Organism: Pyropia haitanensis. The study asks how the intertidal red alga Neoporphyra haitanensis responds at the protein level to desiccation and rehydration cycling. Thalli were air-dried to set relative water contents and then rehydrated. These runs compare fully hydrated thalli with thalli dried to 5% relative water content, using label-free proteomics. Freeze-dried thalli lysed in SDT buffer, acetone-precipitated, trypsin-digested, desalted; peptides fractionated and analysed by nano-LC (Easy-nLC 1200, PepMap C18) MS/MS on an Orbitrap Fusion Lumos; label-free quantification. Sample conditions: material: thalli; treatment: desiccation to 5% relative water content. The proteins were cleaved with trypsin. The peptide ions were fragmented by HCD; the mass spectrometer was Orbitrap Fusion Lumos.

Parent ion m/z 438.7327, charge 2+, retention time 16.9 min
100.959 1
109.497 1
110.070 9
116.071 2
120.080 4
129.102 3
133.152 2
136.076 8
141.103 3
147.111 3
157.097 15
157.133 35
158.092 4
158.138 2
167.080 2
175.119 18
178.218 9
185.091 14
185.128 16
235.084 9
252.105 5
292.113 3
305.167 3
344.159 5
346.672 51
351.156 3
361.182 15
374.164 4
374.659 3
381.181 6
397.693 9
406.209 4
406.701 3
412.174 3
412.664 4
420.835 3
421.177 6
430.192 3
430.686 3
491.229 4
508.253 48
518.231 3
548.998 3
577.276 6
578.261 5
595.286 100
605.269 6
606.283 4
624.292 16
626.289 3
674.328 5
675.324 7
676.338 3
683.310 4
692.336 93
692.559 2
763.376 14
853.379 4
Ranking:
1) IAPSFGER: 99%
Modified residues: none
Molecular formula: C39H61N11O12
Theoretical neutral mass: 875.4501 Da
Precursor error: +0.8 ppm
Explained intensity: 73%
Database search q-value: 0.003
Neutral mass: 875.451 Da
Termini: one end was not made by the enzyme
Interpreted peaks:
m/z 175.119: y1
m/z 361.182: y3
m/z 508.253: y4
m/z 595.286: y5
m/z 692.336: y6
m/z 346.672: y6^2
m/z 763.376: y7
m/z 185.128: b2
m/z 158.092: y1-17
m/z 344.159: y3-17
m/z 491.229: y4-17
m/z 577.276: y5-18
m/z 578.261: y5-17
m/z 674.328: y6-18
m/z 157.133: a2
m/z 157.097: int. PS-28
m/z 167.080: int. PS-18
m/z 185.091: int. PS
m/z 120.080: imm F
m/z 158.138: a2 iso1